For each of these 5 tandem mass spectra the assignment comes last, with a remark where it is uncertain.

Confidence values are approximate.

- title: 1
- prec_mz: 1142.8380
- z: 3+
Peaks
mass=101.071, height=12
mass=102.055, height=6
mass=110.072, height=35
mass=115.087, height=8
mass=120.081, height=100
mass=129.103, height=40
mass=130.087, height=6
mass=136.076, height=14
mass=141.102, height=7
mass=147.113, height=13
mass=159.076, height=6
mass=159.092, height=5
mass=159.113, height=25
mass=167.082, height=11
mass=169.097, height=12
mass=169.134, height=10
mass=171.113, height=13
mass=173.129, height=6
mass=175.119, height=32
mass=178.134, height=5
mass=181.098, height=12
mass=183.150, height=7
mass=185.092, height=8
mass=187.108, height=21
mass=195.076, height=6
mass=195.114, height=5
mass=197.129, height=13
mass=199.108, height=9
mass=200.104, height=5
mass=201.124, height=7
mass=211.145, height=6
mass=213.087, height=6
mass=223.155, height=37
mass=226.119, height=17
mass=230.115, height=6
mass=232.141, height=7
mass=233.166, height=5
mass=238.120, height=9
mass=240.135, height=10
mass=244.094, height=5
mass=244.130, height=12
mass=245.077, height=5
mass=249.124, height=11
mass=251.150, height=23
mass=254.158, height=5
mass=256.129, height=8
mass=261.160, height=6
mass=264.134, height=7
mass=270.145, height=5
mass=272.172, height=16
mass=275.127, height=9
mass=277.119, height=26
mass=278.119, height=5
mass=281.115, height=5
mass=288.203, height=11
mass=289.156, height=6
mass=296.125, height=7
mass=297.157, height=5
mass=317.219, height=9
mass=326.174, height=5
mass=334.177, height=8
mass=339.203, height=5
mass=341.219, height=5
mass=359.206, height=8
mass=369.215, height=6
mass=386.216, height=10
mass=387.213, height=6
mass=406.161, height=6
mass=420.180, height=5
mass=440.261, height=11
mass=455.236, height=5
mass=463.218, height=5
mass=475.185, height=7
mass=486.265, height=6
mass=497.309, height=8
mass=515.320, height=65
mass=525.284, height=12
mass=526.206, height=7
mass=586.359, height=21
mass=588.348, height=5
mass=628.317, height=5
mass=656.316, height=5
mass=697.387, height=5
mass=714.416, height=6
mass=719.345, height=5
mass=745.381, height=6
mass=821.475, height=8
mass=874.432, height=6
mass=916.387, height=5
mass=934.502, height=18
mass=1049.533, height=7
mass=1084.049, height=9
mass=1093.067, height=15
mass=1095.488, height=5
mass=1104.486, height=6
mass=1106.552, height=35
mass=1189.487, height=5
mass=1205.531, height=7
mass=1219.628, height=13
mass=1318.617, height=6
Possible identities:
1. SVFEES[+79.9663]PPGGRSDYDDEFLLGDGYQAPTGLK - more likely than not
2. SVFEESPPGGRS[+79.9663]DYDDEFLLGDGYQAPTGLK - less likely
The peaks do not settle the modification site.
Fragment annotation, taking the likeliest candidate: 101.071 immonium Q, 102.055 immonium E, 120.081 immonium F, 129.103 y1-H2O, 130.087 y1-NH3, 136.076 immonium Y, 147.113 y1, 159.113 y3(2+), 169.097 b2-H2O, 187.108 b2, 201.124 y4-NH3(2+), 238.120 int(PTG-H2O), 256.129 int(PTG), 270.145 int(APT), 297.157 int(QAP), 317.219 y3, 334.177 b3, 369.215 int(PTGL), 406.161 int(FEE), 455.236 int(PGGRS), 463.218 b4, 497.309 y5-H2O, 515.320 y5, 586.359 y6, 697.387 y7-NH3, 714.416 y7, 934.502 y9, 1049.533 y10, 1106.552 y11, 1219.628 y12

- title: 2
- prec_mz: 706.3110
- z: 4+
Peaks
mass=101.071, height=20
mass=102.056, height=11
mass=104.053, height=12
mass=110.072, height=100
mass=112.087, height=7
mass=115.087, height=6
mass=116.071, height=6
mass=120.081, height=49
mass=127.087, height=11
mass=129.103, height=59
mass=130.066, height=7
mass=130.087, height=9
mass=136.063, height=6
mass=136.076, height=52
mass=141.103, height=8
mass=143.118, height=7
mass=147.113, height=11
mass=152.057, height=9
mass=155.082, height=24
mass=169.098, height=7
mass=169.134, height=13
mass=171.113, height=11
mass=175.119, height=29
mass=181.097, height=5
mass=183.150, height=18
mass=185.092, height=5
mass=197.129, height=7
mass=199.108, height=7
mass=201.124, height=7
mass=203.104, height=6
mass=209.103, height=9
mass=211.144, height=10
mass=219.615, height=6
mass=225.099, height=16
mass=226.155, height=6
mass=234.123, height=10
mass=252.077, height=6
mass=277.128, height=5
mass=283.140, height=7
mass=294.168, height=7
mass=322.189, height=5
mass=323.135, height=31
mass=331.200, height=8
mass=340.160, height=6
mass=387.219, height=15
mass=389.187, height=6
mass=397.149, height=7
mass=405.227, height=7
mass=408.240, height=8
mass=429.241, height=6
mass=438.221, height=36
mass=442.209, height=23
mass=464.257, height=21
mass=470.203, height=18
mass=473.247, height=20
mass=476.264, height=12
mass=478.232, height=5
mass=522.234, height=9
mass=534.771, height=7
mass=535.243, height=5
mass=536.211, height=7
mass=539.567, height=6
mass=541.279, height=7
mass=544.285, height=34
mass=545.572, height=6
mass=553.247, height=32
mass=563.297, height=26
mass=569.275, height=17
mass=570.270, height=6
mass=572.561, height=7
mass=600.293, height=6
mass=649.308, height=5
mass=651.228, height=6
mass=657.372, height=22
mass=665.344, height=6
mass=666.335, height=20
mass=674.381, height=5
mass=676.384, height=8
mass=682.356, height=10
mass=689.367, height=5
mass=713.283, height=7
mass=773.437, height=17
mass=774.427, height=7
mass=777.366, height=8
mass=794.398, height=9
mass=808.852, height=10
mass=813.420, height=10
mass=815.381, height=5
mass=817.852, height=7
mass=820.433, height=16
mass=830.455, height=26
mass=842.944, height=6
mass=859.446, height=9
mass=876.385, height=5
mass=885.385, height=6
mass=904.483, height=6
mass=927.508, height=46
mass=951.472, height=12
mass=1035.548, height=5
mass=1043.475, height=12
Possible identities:
1. HSGDSGRPSTSHS[+79.9663]TNSGYPGPLSGPFR - less likely
2. HSGDSGRPSTSHSTNS[+79.9663]GYPGPLSGPFR - less likely
3. HSGDSGRPSTSHST[+79.9663]NSGYPGPLSGPFR - less likely
4. HSGDS[+79.9663]GRPSTSHSTNSGYPGPLSGPFR - less likely
The peaks do not settle the modification site.
Fragment annotation, taking the likeliest candidate: 110.072 immonium H, 112.087 immonium R-NH3, 120.081 immonium F, 136.076 immonium Y, 175.119 y1, 225.099 b2, 322.189 y2, 387.219 y7(2+), 397.149 b4, 464.257 y9(2+), 476.264 y4, 535.243 b11(2+), 563.297 y5, 676.384 y6, 773.437 y7, 808.852 y15(2+), 813.420 y8-NH3, 817.852 b17-H3PO4(2+), 830.455 y8, 927.508 y9

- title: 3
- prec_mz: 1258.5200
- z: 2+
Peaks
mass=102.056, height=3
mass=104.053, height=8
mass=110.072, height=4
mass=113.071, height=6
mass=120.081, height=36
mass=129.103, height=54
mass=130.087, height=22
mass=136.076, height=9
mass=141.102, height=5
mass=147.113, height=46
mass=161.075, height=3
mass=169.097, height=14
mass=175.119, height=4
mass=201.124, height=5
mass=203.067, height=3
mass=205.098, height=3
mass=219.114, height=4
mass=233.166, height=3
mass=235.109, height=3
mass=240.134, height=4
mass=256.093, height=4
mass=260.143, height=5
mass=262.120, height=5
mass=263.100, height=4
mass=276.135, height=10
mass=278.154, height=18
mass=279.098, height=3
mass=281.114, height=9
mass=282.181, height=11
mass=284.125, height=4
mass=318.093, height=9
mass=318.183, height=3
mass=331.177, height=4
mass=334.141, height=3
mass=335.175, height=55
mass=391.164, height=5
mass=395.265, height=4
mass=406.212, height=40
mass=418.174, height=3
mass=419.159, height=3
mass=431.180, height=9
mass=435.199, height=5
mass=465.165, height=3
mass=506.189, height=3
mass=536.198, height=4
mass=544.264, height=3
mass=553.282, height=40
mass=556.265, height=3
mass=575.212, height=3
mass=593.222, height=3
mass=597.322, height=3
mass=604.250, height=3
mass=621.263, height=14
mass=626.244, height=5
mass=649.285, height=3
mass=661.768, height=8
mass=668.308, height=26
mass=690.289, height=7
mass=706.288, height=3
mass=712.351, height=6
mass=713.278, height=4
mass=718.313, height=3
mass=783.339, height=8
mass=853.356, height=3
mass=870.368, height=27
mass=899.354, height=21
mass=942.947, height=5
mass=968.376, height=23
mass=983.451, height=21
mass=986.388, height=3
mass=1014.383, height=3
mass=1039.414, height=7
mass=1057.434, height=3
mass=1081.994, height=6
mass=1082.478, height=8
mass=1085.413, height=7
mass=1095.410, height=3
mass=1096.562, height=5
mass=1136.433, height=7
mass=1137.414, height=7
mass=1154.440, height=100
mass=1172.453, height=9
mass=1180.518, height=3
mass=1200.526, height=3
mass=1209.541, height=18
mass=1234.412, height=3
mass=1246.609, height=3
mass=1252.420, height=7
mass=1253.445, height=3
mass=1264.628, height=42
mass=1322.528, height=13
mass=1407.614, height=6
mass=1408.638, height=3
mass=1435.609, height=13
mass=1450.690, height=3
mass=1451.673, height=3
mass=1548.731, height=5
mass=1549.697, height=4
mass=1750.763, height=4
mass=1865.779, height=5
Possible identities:
1. S[+79.9663]ADYDRYDADPAILSDDFAGMK - almost certain
Residues the ladder does not order: S1-D3, Y4-D5, R6-D8, A9-D10, P11-I13
Fragment annotation: 104.053 immonium M, 120.081 immonium F, 129.103 y1-H2O, 130.087 y1-NH3, 136.076 immonium Y, 141.102 int(PA-CO), 147.113 y1, 169.097 int(PA), 201.124 int(LS), 203.067 int(SD), 219.114 int(FA), 256.093 b3-H3PO4, 260.143 y2-H2O, 276.135 int(FAG), 278.154 y2, 279.098 int(DY), 282.181 int(PAI), 284.125 int(ADP), 318.093 int(SDD), 334.141 int(DFA), 335.175 y3, 391.164 int(DFAG), 395.265 int(PAIL), 406.212 y4, 419.159 b4-H3PO4, 431.180 int(LSDD), 435.199 int(YDR), 465.165 int(ADYD), 553.282 y5, 597.322 int(PAILSD), 661.768 b12-H3PO4(2+), 668.308 y6, 690.289 b6-H3PO4, 718.313 b13-H3PO4(2+), 783.339 y7, 853.356 b7-H3PO4, 870.368 y8, 942.947 y17(2+), 968.376 b8-H3PO4, 983.451 y9, 1039.414 b9-H3PO4, 1081.994 y19(2+), 1154.440 b10-H3PO4, 1209.541 precursor-H3PO4(2+), 1234.412 b10-H2O, 1246.609 y12-H2O, 1252.420 b10, 1264.628 y12, 1322.528 b12-H3PO4, 1435.609 b13-H3PO4, 1450.690 y14, 1750.763 b16-H3PO4, 1865.779 b17-H3PO4

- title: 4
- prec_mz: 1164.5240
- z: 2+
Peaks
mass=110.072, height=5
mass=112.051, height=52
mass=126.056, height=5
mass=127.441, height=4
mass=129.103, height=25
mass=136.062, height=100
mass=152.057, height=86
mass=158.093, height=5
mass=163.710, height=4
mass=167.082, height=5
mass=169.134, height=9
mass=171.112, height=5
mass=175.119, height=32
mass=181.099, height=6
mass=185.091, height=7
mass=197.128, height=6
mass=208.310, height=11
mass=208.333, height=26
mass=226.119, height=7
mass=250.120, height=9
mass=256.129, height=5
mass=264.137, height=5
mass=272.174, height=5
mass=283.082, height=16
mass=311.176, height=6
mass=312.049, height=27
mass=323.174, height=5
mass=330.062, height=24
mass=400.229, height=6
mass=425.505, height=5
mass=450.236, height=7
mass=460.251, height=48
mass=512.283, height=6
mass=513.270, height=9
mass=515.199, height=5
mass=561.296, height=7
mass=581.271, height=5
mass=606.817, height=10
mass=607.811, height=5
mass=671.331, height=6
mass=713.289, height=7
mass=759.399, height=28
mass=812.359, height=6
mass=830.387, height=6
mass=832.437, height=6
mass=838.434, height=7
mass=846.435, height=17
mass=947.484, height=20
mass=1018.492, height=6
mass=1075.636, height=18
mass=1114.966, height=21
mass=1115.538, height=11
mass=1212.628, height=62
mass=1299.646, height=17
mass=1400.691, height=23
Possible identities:
1. TSSGMS[+79.9663]PTVTSPPATSPTTPSTR - about even
2. TSSGMSPT[+79.9663]VTSPPATSPTTPSTR - less likely
3. TSS[+79.9663]GMSPTVTSPPATSPTTPSTR - less likely
4. TS[+79.9663]SGMSPTVTSPPATSPTTPSTR - less likely
The peaks do not settle the modification site.
Fragment annotation, taking the likeliest candidate: 158.093 y1-NH3, 175.119 y1, 460.251 y4, 561.296 y5, 606.817 y12(2+), 759.399 y7, 830.387 b9-H3PO4, 846.435 y8, 947.484 y9, 1115.538 precursor-H3PO4(2+), 1212.628 y12, 1299.646 y13, 1400.691 y14

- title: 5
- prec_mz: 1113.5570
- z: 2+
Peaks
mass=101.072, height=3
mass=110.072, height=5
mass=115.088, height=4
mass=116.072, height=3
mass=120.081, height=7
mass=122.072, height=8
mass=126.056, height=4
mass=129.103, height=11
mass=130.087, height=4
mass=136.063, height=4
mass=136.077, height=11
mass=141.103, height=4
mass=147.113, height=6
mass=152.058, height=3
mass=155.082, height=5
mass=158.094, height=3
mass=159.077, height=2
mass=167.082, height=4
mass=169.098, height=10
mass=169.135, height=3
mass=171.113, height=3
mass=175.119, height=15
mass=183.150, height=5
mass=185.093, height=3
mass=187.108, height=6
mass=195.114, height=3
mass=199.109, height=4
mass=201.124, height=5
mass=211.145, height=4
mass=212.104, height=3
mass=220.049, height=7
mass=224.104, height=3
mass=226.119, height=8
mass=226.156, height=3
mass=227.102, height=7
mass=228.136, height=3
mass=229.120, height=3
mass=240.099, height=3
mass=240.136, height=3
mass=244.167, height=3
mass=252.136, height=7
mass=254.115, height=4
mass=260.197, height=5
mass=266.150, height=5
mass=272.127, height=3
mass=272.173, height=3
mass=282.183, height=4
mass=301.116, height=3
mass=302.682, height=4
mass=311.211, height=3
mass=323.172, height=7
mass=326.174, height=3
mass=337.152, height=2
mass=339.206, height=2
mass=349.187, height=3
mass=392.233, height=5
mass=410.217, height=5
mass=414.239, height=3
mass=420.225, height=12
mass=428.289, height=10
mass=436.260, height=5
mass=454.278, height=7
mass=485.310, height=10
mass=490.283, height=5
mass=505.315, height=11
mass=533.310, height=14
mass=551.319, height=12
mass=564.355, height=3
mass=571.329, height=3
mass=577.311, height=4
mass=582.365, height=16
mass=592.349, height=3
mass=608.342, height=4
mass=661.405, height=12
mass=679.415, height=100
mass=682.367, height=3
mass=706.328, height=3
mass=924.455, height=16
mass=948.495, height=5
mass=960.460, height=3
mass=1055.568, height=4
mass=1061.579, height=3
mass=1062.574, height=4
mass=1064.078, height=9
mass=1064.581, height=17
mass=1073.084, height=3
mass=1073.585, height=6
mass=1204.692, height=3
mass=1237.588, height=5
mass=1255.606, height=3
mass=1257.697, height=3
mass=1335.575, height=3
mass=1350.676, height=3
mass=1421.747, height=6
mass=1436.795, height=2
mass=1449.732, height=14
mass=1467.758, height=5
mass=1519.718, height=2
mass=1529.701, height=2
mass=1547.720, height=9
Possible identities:
1. DAGSGSLPRT[+79.9663]PTDLVPPGPALK - more likely than not
2. DAGSGS[+79.9663]LPRTPTDLVPPGPALK - less likely
The peaks do not settle the modification site.
Fragment annotation, taking the likeliest candidate: 129.103 y1-H2O, 130.087 y1-NH3, 147.113 y1, 159.077 a2, 226.119 int(GPA), 252.136 int(PPG), 260.197 y2, 282.183 int(PAL), 323.172 int(PGPA), 339.206 int(GPAL), 349.187 int(PPGP), 420.225 int(PPGPA), 428.289 y4, 436.260 int(PGPAL), 454.278 int(SLPR), 485.310 y5, 533.310 int(PPGPAL), 582.365 y6, 679.415 y7, 924.455 b10-H3PO4, 948.495 y18(2+), 1064.581 precursor-H3PO4(2+), 1204.692 y12, 1237.588 b13-H3PO4, 1335.575 b13, 1350.676 b14-H3PO4, 1449.732 b15-H3PO4, 1519.718 a15, 1529.701 b15-H2O, 1547.720 b15

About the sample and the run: Organism: Neurospora crassa. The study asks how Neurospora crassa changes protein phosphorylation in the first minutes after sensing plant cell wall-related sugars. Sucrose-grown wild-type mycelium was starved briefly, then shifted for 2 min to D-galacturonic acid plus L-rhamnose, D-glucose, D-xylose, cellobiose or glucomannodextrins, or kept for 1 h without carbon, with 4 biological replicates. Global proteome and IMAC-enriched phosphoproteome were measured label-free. The sample: strain: FGSC 2489; genotype: wild type; medium: Vogel's salts, pre-grown on 2% sucrose; treatment: D-glucose; dose: 2 mM; time: 2 minute; extract: IMAC phosphopeptide enrichment. The digesting enzyme was trypsin. Tandem mass spectra were obtained on Q Exactive.